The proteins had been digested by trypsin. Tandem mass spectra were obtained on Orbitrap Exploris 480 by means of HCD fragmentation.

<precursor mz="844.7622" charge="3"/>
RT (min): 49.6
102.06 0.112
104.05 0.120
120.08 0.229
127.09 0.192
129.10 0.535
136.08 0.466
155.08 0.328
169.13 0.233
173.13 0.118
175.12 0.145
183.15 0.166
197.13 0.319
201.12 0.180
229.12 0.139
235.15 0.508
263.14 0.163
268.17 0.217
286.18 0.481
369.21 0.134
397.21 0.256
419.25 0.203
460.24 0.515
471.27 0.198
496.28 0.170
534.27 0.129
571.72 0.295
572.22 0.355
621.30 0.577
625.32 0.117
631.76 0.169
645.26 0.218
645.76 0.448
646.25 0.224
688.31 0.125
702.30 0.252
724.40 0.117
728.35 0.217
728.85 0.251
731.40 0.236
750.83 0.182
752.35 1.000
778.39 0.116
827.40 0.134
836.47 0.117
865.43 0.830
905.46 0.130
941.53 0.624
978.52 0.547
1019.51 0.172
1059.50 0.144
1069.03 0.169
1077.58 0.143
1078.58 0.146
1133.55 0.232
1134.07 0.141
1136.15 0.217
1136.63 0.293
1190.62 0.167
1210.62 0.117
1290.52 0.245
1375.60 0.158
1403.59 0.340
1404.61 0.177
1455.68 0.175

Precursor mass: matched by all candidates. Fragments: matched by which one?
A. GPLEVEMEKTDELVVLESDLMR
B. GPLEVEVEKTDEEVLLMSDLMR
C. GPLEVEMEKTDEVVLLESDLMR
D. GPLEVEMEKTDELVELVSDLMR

Answer: B
Matching b and y ions: 9 for A, 16 for B, 9 for C and 9 for D.

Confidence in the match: firm, 99%
Matched peaks:
* 752.35 = y6
* 865.43 = y7
* 621.30 = y5
* 978.52 = y8
* 155.08 = b2
* 397.21 = b4
* 728.85 = b13++ 13C
* 268.17 = b3
* 728.35 = b13++
* 419.25 = y3
* 127.09 = a2
* 1455.68 = b13
* 496.28 = b5
* 1078.58 = y9 13C
* 175.12 = y1
* 1077.58 = y9
* 369.21 = a4
* 534.27 = y4
* 104.05 = Imm-M
* 625.32 = b6
* 724.40 = b7
* 102.06 = Imm-E